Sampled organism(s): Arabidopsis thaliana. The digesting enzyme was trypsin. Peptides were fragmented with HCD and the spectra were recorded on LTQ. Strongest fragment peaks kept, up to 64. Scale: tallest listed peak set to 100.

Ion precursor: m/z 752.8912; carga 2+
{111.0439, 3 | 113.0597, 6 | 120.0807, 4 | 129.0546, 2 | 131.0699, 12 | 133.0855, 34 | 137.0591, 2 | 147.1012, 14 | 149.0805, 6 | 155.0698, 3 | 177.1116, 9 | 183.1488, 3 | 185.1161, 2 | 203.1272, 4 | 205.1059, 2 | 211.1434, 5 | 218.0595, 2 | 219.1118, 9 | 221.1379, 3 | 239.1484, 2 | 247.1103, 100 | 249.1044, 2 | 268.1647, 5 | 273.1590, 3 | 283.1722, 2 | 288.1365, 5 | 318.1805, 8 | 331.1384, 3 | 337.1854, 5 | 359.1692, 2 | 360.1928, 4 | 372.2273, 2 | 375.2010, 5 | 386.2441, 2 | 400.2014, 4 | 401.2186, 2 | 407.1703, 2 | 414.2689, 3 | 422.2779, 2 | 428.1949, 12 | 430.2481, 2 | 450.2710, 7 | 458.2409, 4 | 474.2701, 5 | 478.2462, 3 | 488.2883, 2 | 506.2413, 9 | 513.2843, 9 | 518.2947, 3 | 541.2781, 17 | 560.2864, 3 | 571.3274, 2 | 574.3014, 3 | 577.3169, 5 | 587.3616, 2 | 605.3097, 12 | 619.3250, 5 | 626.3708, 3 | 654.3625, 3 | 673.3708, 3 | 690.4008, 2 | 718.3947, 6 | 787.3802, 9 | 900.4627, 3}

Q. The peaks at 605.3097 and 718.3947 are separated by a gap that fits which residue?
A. The residue matching the gap of 113.0850 is leucine or isoleucine (L/I), residue mass 113.0841.

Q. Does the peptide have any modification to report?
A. Yes, as follows: carbamidomethylation on C11.

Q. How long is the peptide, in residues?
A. 14 amino acid residues.

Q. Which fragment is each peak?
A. y(2) +PM (247.11); y(3) +L (360.19); y(7) (787.38); y(8) +I (900.46); b(2) +FA (219.11); b(3) +V (318.18); b(5) +MG (506.24); b(6) +V (605.31); b(7) +I (718.39); a(5) (478.25); a(6) (577.32); a(7) (690.40); internal-PLG (268.16); internal-VMG (288.14); internal-MGVI (401.22); internal-PLGC[Carbamidomethyl] (428.19); internal-PLGC[Carbamidomethyl]L (541.28); immonium F (120.08)

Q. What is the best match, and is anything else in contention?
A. FAVMGVIPLGC[Carbamidomethyl]LPM
Confidence: firm, 99%